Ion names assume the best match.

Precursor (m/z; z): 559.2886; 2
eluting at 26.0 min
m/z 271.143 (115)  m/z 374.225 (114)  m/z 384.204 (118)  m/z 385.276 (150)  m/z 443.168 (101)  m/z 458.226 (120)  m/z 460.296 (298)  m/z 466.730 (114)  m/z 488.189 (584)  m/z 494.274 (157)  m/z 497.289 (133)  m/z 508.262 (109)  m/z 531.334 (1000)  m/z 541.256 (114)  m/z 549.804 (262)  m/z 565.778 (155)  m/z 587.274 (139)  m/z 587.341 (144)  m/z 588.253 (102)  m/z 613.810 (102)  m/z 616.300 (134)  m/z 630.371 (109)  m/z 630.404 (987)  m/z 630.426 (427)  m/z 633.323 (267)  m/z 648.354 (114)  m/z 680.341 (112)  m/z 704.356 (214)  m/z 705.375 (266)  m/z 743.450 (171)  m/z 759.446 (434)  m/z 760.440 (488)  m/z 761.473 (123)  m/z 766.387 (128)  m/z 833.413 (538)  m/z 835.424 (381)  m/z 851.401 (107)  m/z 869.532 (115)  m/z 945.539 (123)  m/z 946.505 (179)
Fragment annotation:
* 460.296 = y4
* 531.334 = y5
* 630.404 = y6
* 759.446 = y7
* 488.189 = b4
* 869.532 = y8-H2O
Ranked matches:
* C[Pyro-carbamidomethyl]SKEVATAIR: 40%

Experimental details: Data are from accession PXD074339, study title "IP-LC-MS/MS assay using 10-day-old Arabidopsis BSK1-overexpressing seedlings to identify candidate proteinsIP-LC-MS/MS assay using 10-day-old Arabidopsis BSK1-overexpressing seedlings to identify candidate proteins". Species sampled: Arabidopsis thaliana. The sample: material: seedlings; time: 10 days; extract: anti-GFP immunoprecipitation. Cleavage enzyme: trypsin. Recorded with CID fragmentation (instrument: timsTOF Pro).